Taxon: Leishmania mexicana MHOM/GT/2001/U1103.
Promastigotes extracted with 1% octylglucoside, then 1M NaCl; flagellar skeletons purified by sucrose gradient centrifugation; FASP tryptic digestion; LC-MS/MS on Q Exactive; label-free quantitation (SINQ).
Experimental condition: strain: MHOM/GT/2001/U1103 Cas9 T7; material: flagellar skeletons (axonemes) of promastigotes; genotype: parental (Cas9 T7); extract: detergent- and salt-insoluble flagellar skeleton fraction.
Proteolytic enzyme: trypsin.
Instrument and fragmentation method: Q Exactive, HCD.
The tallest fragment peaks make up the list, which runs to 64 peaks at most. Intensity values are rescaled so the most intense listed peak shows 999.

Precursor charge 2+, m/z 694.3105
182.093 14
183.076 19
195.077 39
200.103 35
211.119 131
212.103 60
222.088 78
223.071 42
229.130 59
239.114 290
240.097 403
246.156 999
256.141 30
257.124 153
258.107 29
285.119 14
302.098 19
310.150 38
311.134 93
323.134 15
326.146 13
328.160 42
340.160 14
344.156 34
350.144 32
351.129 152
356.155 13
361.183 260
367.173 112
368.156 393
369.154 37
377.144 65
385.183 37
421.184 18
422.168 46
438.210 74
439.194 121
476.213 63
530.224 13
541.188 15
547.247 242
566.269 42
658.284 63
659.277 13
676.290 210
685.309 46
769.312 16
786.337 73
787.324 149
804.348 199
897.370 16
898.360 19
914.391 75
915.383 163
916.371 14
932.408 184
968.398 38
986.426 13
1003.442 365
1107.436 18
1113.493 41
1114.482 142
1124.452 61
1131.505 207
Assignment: QQQAQQEADDAR (prob. 0.90)
Chemical formula: C53H86N20O24
Calculated monoisotopic mass: 1386.6124 Da
Matched intensity: 83%
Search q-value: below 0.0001
Source protein: Trichohyalin-plectin-homology domain-containing protein (LMXM_13_1110, E9APD5)
Location: 480-491
Protein's organism: Leishmania mexicana
Residues whose order the peaks leave open: A11-R12
Marked peaks: 246.156 is y2 +AR, 361.183 is y3 +D, 476.213 is y4 +D, 547.247 is y5 +A, 676.290 is y6 +E, 804.348 is y7 +Q, 932.408 is y8 +Q, 1003.442 is y9 +A, 1131.505 is y10 +Q, 257.124 is b2 +QQ, 385.183 is b3 +Q, 344.156 is y3-NH3, 530.224 is y5-NH3, 658.284 is y6-H2O, 786.337 is y7-H2O, 787.324 is y7-NH3, 914.391 is y8-H2O, 915.383 is y8-NH3, 986.426 is y9-NH3, 1113.493 is y10-H2O, 1114.482 is y10-NH3, 239.114 is b2-H2O, 240.097 is b2-NH3, 367.173 is b3-H2O, 368.156 is b3-NH3, 438.210 is b4-H2O, 439.194 is b4-NH3, 566.269 is b5-H2O, 1124.452 is b10-H2O, 229.130 is a2, 685.309 is p-H2O^2, 200.103 is internal QA, 258.107 is internal QE, 302.098 is internal ADD, 328.160 is internal QQA